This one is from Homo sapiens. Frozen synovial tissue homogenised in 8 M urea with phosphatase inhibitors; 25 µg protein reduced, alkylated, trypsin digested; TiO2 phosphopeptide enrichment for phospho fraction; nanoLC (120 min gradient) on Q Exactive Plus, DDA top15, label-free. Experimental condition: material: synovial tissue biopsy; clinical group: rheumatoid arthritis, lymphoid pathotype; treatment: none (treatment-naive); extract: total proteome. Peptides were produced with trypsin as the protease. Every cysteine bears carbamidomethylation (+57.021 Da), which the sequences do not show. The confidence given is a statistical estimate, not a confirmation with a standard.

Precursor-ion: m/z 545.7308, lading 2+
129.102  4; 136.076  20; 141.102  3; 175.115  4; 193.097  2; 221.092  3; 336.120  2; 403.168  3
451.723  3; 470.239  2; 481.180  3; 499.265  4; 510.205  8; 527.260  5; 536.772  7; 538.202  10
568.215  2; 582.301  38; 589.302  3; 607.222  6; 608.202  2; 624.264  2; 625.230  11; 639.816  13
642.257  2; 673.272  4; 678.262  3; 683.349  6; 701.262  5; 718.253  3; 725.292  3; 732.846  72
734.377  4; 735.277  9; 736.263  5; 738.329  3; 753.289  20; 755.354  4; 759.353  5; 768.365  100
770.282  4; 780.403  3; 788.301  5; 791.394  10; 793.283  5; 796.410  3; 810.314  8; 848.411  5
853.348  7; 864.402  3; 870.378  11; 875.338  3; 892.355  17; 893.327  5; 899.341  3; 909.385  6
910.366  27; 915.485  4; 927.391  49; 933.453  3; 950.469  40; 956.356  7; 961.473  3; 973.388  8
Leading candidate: YGDNNHSQGV
Confidence: secure
Monoisotopic mass: 1089.4476 Da
Bond coverage: 7 of 9
From protein: Tenascin (TNC, P24821)
Taxon: Homo sapiens
Neutral mass: 1089.447 Da
Residues whose order the peaks leave open: Q8-G9
Annotated peaks: {"Y immonium": 136.076, "a(2)": 193.097, "b(2)": 221.092, "b(3)": 336.120, "internal DNNH": 481.180, "y(5)": 527.260, "y(6)-NH3": 624.264, "a(6)": 673.272, "b(6)": 701.262, "y(7)-NH3": 738.329, "y(7)": 755.354, "b(7)-H2O": 770.282, "b(7)": 788.301, "y(8)-NH3": 853.348, "y(8)": 870.378, "b(8)-NH3": 899.341, "y(9)-H2O": 909.385, "y(9)-NH3": 910.366, "y(9)": 927.391, "b(9)-NH3": 956.356, "b(9)": 973.388}